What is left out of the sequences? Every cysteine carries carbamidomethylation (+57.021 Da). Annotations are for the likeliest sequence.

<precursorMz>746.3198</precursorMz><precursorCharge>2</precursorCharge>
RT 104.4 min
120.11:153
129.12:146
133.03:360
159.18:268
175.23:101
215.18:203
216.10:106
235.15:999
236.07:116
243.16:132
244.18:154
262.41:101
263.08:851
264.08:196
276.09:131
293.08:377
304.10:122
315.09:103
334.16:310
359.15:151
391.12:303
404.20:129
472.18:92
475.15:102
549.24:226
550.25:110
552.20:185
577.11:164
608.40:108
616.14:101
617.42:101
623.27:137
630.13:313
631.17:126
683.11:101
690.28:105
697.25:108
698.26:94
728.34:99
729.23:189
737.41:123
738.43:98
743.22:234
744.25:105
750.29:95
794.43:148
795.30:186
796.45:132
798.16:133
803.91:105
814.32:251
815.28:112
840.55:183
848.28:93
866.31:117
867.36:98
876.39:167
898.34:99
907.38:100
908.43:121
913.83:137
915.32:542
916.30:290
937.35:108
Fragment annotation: y1 133.03, y2 293.08, y5 630.13, y6 743.22, y7 814.32, y8 915.32, b2 263.08, b3 334.16, b4 391.12, b5 577.11, y4-18 475.15, y8-17 898.34, a2 235.15, a5 549.24, prec-18^2 737.41, Imm-F 120.11, Imm-W 159.18, y5 isotope 631.17, y6 isotope 744.25, y7 isotope 815.28, y8 isotope 916.30
Possible sequences:
1) DFAGWTALHEACN - 99%
Modifications: only the fixed ones
Molecular formula: C65H90N18O21S
Calculated mass: 1490.6249 Da
Precursor mass error: +0.1 ppm
Explained intensity: 54%
Cleavages seen: 9 of 12
Protein match: Ankyrin repeat domain-containing protein 11 (Ankrd11, E9Q4F7)
Measured neutral mass: 1490.625 Da
Termini: one end was not made by the enzyme

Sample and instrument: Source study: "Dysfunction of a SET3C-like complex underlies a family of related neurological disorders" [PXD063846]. This one is from Mus musculus. Cleavage enzyme: trypsin. Note that fragmentation was by HCD. Low-resolution MS/MS; allow 0.5 m/z on fragment masses.